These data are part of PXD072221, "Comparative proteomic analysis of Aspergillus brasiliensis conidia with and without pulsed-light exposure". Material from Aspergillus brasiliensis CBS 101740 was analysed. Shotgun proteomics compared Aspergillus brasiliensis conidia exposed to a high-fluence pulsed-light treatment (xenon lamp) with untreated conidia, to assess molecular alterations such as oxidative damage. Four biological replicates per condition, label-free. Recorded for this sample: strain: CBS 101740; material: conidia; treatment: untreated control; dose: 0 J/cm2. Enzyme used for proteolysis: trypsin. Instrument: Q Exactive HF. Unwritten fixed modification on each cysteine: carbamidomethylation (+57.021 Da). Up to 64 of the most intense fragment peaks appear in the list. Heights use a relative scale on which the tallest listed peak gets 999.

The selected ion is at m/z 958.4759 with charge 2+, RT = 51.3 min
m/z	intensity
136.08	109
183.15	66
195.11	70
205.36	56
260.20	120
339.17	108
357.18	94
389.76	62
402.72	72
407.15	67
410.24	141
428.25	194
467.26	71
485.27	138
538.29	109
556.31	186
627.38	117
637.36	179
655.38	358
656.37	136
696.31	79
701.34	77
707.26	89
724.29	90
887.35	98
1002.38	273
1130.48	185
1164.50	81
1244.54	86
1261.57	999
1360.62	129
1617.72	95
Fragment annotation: y2 at 260.20, y4 at 538.29, y5 at 701.34, y9 at 1164.50, y10 at 1261.57, y11 at 1360.62, y13 at 1617.72, b4 at 428.25, b5 at 556.31, b6 at 655.38, y10-17 at 1244.54, b4-18 at 410.24, b6-18 at 637.36, a6 at 627.38, int. EQV-18 at 339.17, int. EQV at 357.18, int. KEQV at 485.27, int. PGYENY at 724.29, immonium Y at 136.08
Matches:
  GLKEQVPGYENYYDKL, 90%
Modifications: none
Molecular formula: C88H130N20O28
Calculated monoisotopic mass: 1914.9363 Da
Share of listed intensity explained: 72%
Bonds covered: 8 of 15
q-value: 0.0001
Protein match: Elongation factor 2 (ASPBRDRAFT_400991, A0A1L9UWY7)
Protein positions: 817-832
Taxon: Aspergillus brasiliensis
Residues whose order the peaks leave open: G1-K3, G8-N11, Y13-D14, K15-L16